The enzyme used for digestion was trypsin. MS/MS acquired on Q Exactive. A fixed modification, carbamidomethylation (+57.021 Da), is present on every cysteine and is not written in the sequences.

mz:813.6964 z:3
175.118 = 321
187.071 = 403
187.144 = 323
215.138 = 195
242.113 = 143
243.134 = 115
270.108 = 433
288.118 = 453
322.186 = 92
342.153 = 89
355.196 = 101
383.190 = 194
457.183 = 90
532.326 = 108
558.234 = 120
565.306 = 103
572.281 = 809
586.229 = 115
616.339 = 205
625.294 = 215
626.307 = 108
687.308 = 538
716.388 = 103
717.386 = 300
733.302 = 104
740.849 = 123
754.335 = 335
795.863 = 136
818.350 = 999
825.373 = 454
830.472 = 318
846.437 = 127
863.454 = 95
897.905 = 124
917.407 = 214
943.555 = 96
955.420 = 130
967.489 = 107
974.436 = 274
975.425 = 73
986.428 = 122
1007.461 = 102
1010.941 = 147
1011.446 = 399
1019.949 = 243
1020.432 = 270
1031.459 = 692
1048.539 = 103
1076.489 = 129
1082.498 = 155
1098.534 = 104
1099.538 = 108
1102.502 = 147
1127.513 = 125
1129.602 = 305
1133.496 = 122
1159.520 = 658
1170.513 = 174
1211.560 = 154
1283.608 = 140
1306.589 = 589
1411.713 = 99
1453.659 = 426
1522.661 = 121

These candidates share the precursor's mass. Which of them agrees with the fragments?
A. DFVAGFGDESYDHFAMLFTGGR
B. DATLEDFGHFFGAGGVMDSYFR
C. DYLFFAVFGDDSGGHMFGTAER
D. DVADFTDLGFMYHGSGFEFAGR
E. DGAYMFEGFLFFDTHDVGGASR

Choose B, DATLEDFGHFFGAGGVMDSYFR.

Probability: 99%
Ion assignments: 175.118 y1, 187.071 b2, 187.144 internal TL-28, 215.138 internal TL, 243.134 internal LE, 270.108 b3-18, 288.118 b3, 322.186 y2, 342.153 internal FGH, 383.190 b4-18, 457.183 internal DFGH, 558.234 b10-18^2+, 572.281 y4, 687.308 y5, 795.863 y14^2+, 818.350 y6, 897.905 y16^2+, 917.407 y7, 955.420 y17^2+, 974.436 y8, 986.428 b9, 1010.941 y18-18^2+, 1019.949 y18^2+, 1031.459 y9, 1076.489 y19^2+, 1102.502 y10, 1133.496 b10, 1159.520 y11, 1306.589 y12, 1453.659 y13, 1522.661 b15